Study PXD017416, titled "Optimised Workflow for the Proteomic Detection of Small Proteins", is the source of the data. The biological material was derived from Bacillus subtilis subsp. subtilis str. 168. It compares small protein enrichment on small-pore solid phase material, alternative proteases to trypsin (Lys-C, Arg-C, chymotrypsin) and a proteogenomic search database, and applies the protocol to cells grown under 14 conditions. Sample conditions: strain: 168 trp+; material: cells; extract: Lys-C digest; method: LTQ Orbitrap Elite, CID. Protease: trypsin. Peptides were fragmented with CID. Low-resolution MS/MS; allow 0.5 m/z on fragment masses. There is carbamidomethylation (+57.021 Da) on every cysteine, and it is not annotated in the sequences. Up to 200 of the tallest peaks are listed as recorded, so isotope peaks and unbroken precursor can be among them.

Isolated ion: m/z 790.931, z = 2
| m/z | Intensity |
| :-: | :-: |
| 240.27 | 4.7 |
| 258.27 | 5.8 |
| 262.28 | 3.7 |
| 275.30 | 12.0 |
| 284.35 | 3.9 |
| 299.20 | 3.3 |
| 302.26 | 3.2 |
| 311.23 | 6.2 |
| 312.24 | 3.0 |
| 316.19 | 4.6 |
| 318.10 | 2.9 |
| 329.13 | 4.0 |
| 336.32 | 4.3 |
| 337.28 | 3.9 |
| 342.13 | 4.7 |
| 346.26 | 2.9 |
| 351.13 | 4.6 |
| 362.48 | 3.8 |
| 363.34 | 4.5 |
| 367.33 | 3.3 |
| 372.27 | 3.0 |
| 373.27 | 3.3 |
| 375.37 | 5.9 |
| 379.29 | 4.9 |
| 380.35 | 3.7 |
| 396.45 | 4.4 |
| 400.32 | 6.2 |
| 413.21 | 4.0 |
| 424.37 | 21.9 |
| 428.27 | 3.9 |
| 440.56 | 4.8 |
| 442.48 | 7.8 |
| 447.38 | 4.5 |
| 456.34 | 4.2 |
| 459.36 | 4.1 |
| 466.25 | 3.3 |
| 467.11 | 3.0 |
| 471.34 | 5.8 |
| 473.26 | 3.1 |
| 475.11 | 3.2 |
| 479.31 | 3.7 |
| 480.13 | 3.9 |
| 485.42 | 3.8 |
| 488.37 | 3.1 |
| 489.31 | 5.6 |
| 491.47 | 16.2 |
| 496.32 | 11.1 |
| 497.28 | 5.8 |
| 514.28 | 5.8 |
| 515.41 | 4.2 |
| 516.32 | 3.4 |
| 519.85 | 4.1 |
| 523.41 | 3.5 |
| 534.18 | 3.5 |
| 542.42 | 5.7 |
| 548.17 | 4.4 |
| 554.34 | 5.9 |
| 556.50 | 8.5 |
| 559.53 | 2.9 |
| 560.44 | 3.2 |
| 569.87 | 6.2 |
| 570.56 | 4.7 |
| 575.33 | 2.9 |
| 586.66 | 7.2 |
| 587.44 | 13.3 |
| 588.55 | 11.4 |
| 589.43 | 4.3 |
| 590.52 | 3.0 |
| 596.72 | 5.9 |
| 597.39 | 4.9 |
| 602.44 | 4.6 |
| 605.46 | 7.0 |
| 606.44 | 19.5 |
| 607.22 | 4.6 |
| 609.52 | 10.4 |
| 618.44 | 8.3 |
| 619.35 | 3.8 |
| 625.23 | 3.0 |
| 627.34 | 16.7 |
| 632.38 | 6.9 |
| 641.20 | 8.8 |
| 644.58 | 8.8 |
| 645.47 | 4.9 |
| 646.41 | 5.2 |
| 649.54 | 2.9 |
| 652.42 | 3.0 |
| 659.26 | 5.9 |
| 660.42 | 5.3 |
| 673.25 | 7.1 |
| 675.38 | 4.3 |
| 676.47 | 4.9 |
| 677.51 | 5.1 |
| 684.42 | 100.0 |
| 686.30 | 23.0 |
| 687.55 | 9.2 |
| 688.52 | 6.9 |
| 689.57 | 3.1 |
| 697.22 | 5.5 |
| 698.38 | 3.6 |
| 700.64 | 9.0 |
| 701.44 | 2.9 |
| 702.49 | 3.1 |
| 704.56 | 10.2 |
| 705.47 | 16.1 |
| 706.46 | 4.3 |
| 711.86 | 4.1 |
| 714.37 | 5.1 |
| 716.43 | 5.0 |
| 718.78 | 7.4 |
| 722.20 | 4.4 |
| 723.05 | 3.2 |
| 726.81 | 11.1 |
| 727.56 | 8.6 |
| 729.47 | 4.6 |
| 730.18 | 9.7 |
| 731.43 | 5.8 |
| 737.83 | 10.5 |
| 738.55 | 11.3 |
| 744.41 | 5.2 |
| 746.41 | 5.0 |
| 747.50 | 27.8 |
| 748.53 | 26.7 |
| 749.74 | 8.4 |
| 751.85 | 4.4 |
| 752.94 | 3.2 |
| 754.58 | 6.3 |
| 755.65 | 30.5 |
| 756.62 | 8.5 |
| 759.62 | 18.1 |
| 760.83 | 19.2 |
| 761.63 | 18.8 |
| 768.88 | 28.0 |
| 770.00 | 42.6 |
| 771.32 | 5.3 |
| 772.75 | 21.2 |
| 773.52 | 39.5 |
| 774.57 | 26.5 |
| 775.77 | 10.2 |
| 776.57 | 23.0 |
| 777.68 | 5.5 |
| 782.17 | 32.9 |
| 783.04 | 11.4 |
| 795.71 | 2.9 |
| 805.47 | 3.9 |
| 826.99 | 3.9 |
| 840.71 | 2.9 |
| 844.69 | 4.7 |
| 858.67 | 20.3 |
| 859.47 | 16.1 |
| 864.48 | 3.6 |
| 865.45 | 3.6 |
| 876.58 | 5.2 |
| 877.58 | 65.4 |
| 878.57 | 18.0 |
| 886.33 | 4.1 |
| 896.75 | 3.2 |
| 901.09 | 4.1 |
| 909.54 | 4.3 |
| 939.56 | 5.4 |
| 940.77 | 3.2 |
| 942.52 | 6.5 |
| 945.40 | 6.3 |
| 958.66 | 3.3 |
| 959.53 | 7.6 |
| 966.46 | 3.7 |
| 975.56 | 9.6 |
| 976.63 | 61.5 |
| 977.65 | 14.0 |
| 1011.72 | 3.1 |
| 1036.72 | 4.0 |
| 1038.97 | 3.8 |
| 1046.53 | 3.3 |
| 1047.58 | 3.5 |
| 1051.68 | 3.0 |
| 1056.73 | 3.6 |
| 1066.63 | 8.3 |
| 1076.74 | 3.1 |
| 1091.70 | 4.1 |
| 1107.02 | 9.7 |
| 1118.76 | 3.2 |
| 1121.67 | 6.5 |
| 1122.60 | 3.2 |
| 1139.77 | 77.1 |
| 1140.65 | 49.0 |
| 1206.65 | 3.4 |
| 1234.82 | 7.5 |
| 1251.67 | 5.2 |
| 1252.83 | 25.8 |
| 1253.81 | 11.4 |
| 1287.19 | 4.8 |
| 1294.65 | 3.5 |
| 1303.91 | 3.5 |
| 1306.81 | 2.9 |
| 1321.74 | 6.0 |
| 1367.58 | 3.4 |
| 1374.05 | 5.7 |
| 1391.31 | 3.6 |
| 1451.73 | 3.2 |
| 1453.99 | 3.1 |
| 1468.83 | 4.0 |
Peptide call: AGTVLYVTAVDTDKK
Confidence in the match: 0.99
Mods: none
Explained intensity: 33%
Bond coverage: 10 of 14
Protein match: Cell wall-associated protease (wprA, P54423)
Location: 869-883
Peak assignments: 258.27 -> y(2)-17; 275.30 -> y(2); 424.37 -> b(5)-18; 442.48 -> b(5); 491.47 -> y(4); 587.44 -> b(6)-18; 605.46 -> b(6); 606.44 -> y(5); 704.56 -> b(7); 705.47 -> y(6); 706.46 -> y(6)+i; 755.65 -> y(14)^2; 776.57 -> y(7); 777.68 -> y(7)+i; 782.17 -> precursor-18^2; 805.47 -> b(8); 858.67 -> b(9)-18; 876.58 -> b(9); 877.58 -> y(8); 878.57 -> y(8)+i; 975.56 -> b(10); 976.63 -> y(9); 977.65 -> y(9)+i; 1121.67 -> y(10)-18; 1139.77 -> y(10); 1140.65 -> y(10)+i; 1234.82 -> y(11)-18; 1252.83 -> y(11); 1253.81 -> y(11)+i; 1306.81 -> b(13)